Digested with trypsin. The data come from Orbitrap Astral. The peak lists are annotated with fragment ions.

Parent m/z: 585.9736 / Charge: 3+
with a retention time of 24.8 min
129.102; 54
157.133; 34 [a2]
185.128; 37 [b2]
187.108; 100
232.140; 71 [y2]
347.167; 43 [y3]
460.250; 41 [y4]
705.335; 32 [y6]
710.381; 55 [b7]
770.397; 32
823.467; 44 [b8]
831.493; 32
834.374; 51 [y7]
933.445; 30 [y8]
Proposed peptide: IAGKPENIVENMIN(deam)GR
Estimated probability: 0.99
Could also be: none close
Monoisotopic mass: 1754.8985 Da; Mass error: +0.3 ppm; Intensity explained: 67%; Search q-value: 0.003; Neutral mass: 1754.899 Da